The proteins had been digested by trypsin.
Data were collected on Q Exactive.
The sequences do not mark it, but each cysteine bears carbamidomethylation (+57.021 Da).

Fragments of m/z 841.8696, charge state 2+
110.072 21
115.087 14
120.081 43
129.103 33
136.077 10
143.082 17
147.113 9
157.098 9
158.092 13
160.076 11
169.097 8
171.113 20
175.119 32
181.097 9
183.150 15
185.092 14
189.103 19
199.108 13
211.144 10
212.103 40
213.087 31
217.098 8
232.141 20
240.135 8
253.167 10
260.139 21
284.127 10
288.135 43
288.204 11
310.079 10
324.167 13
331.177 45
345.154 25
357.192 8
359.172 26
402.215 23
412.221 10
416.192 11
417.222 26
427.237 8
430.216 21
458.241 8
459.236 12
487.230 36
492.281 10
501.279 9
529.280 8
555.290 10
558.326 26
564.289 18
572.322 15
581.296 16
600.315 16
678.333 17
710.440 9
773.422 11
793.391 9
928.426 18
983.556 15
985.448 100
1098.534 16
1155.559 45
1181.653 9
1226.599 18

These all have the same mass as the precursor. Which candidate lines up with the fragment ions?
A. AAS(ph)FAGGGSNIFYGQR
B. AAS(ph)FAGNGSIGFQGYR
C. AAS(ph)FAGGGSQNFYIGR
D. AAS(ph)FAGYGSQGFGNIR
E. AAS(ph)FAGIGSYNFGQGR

Answer: E
b and y ions matched: 6 for A, 6 for B, 7 for C, 7 for D and 12 for E.

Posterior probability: 99%
Peaks accounted for:
115.087: a2
120.081: immonium F
136.077: immonium Y
143.082: b2
158.092: y1-17
171.113: int GI
175.119: y1
212.103: b3-98
232.141: y2
310.079: b3
359.172: b4-98
417.222: y4
487.230: b6-98
564.289: y5
600.315: b7-98
678.333: y6
928.426: y8
985.448: y9
1098.534: y10
1155.559: y11
1226.599: y12